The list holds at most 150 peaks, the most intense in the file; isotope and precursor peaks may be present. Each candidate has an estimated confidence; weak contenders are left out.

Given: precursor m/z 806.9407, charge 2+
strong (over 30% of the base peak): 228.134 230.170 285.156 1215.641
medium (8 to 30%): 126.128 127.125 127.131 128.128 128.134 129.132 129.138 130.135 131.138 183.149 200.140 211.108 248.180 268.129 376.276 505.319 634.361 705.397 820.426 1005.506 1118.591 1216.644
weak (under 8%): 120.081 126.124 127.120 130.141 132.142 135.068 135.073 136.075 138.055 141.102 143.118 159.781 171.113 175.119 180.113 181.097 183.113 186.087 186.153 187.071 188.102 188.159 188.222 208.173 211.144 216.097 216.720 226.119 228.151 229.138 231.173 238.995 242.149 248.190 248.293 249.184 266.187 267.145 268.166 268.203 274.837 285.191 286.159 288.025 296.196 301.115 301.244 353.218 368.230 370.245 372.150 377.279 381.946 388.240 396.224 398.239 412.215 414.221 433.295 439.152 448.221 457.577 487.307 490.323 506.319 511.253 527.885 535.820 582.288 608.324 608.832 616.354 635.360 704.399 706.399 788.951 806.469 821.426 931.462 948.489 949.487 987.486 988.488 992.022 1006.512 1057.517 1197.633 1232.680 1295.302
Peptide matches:
- NLGIPLGQDAEEK[TMT6plex]	99%
Chemical formula: C67[13C]4H118N17[15N]O24; Mass error: -0.2 ppm; Matched intensity: 90%; Bond coverage: 11 of 12; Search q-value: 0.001; Precursor neutral mass: 1611.867 Da
Fragment ions: 126.12 = reporter; 126.13 = reporter; 127.12 = reporter; 127.13 = reporter; 127.13 = reporter; 128.13 = reporter; 128.13 = reporter; 129.13 = reporter; 129.14 = reporter; 130.14 = reporter; 130.14 = reporter; 131.14 = reporter; 132.14 = reporter isotope; 143.12 = int LG-CO; 171.11 = int LG; 183.15 = int IP-CO; 186.09 = int GQ; 187.07 = int DA; 200.14 = a2; 211.11 = b2-NH3; 211.14 = int IP; 228.13 = b2; 229.14 = b2 isotope; 230.17 = cleaved tag; 231.17 = cleaved tag isotope; 267.15 = b3-H2O; 268.13 = b3-NH3; 268.17 = int GIP; 285.16 = b3; 286.16 = b3 isotope; 301.12 = int GQD; 370.25 = a4; 372.15 = int GQDA; 376.28 = y1; 377.28 = y1 isotope; 396.22 = int PLGQ; 398.24 = b4; 487.31 = y2-H2O; 505.32 = y2; 506.32 = y2 isotope; 511.25 = int PLGQD; 582.29 = int PLGQDA; 608.32 = y9++; 608.83 = y9++ isotope; 616.35 = y3-H2O; 634.36 = y3; 635.36 = y3 isotope; 705.40 = y4; 706.40 = y4 isotope; 820.43 = y5; 821.43 = y5 isotope; 931.46 = y6-NH3; 948.49 = y6; 949.49 = y6 isotope; 987.49 = y7-H2O; 988.49 = y7-NH3; 1005.51 = y7; 1006.51 = y7 isotope; 1118.59 = y8; 1197.63 = y9-H2O; 1215.64 = y9; 1216.64 = y9 isotope

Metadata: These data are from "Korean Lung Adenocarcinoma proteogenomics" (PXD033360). Taxonomy: Homo sapiens. Sample details: material: lung tissue; clinical group: never-smoker lung adenocarcinoma without EGFR or ALK alteration; extract: tryptic peptides, high-pH reversed-phase fraction, global proteome; fraction: 19. Digestion was done with trypsin. Mass spectrometer: Q Exactive. Fragmentation method: HCD.